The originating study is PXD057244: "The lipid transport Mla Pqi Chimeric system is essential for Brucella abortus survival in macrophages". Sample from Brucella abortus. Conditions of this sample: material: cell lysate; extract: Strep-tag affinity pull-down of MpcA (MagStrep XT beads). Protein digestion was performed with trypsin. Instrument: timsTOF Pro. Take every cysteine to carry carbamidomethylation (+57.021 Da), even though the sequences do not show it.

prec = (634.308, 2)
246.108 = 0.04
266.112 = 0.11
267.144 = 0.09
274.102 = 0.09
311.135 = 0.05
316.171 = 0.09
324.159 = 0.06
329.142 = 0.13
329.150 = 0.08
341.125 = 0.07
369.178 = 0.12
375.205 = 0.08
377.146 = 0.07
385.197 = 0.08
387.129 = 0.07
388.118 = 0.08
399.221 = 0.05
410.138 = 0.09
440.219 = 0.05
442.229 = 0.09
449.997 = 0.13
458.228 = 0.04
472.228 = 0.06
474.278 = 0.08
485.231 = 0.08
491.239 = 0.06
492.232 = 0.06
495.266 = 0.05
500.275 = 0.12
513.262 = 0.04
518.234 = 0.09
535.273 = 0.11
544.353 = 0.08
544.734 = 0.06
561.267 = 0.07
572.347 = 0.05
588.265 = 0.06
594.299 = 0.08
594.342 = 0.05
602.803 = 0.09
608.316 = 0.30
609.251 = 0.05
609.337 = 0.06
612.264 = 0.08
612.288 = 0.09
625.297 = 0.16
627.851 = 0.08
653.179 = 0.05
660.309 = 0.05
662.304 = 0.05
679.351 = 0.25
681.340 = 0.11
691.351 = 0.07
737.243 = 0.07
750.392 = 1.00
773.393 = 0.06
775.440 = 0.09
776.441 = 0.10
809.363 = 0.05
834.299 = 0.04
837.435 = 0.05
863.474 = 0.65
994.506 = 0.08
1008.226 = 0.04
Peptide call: N[+0.9840]GTMLAAGQTFR
P(correct): 75%
Close rivals: another sequence or form (25%)
Precursor neutral mass: 1266.601 Da
Peak labels:
246.108 = 0.04 (a3)
266.112 = 0.11 (?)
267.144 = 0.09 (?)
274.102 = 0.09 (b3)
311.135 = 0.05 (?)
316.171 = 0.09 (int(MLA))
324.159 = 0.06 (?)
329.142 = 0.13 (?)
329.150 = 0.08 (?)
341.125 = 0.07 (?)
369.178 = 0.12 (?)
375.205 = 0.08 (?)
377.146 = 0.07 (?)
385.197 = 0.08 (?)
387.129 = 0.07 (b4-H2O)
388.118 = 0.08 (b4-NH3)
399.221 = 0.05 (?)
410.138 = 0.09 (?)
440.219 = 0.05 (?)
442.229 = 0.09 (?)
449.997 = 0.13 (?)
458.228 = 0.04 (?)
472.228 = 0.06 (?)
474.278 = 0.08 (?)
485.231 = 0.08 (?)
491.239 = 0.06 (?)
492.232 = 0.06 (?)
495.266 = 0.05 (?)
500.275 = 0.12 (?)
513.262 = 0.04 (?)
518.234 = 0.09 (b5)
535.273 = 0.11 (?)
544.353 = 0.08 (?)
544.734 = 0.06 (?)
561.267 = 0.07 (?)
572.347 = 0.05 (?)
588.265 = 0.06 (?)
594.299 = 0.08 (?)
594.342 = 0.05 (?)
602.803 = 0.09 (?)
608.316 = 0.30 (y5)
609.251 = 0.05 (?)
609.337 = 0.06 (?)
612.264 = 0.08 (?)
612.288 = 0.09 (?)
625.297 = 0.16 (precursor-H2O++)
627.851 = 0.08 (?)
653.179 = 0.05 (?)
660.309 = 0.05 (b7)
662.304 = 0.05 (?)
679.351 = 0.25 (y6)
681.340 = 0.11 (?)
691.351 = 0.07 (?)
737.243 = 0.07 (?)
750.392 = 1.00 (y7)
773.393 = 0.06 (?)
775.440 = 0.09 (?)
776.441 = 0.10 (?)
809.363 = 0.05 (?)
834.299 = 0.04 (?)
837.435 = 0.05 (?)
863.474 = 0.65 (y8)
994.506 = 0.08 (y9)
1008.226 = 0.04 (?)